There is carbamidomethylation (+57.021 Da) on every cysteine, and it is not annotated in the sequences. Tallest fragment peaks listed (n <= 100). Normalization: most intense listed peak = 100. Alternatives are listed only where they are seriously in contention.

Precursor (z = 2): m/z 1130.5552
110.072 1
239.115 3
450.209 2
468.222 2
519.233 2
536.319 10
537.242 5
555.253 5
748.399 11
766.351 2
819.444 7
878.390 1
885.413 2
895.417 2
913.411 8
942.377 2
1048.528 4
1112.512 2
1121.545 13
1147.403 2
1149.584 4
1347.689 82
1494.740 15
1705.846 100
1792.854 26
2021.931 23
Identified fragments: [(110.072, "imm. H"), (239.115, "b2"), (450.209, "b4-H2O"), (468.222, "b4"), (536.319, "y4"), (537.242, "b5-H2O"), (555.253, "b5"), (748.399, "y6"), (766.351, "b7"), (819.444, "y7"), (895.417, "b8-H2O"), (913.411, "b8"), (1048.528, "y9"), (1121.545, "parent-H2O 2+"), (1149.584, "y10"), (1347.689, "y12"), (1494.740, "y13"), (1705.846, "y15"), (1792.854, "y16")]
Best candidate: HTTQSPNFPTTTQAPDTFLR - confident, 99%
Molecular formula: C99H150N28O33 | Calculated monoisotopic mass: 2259.0920 Da | Precursor error: +1.7 ppm | Bond coverage: 10 of 19 | Neutral mass: 2259.096 Da

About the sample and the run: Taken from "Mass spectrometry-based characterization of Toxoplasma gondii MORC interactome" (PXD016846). The study covers Toxoplasma gondii RH and Toxoplasma gondii PRU. The sample: genotype: HA-Flag-tagged MORC, ku80 knockout; material: parasite cell extract, affinity purified eluate gel band; treatment: anti-FLAG pull-down of MORC. Proteins were subjected to digestion with trypsin.